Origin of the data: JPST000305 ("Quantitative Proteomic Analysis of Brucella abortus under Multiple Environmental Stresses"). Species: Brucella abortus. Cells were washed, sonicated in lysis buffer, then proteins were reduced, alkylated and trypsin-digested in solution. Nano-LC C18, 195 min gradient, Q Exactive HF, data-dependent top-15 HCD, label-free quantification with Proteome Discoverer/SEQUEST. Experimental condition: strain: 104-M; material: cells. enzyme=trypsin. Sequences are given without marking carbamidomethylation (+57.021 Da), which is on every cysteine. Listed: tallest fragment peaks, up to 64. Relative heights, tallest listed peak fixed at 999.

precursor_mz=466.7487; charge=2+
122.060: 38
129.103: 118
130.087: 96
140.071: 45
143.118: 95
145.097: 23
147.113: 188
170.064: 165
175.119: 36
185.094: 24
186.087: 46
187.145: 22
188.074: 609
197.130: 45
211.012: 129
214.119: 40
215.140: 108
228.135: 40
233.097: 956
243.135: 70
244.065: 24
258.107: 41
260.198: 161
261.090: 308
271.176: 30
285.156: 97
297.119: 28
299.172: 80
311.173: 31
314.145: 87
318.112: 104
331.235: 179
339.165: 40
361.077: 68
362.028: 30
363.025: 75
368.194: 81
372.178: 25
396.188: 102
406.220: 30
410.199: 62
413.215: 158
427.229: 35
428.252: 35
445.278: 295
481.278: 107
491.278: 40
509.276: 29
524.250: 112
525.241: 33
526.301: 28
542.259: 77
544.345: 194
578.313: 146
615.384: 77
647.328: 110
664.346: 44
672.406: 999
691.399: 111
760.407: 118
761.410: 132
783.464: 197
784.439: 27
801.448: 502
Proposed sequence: MEGAVNALK - 0.99
Mods: none
Protein's organism: Brucella abortus
Order taken from the database: none
Assigned peaks: 129.103 = y1-H2O+, 130.087 = y1-NH3+, 147.113 = y1+, 186.087 = int(NA), 214.119 = int(VN), 228.135 = int(GAV), 233.097 = a2+, 258.107 = int(EGA), 260.198 = y2+, 261.090 = b2+, 285.156 = int(AVN), 299.172 = int(NAL), 318.112 = b3+, 331.235 = y3+, 428.252 = y4-NH3+, 445.278 = y4+, 544.345 = y5+, 615.384 = y6+, 672.406 = y7+, 801.448 = y8+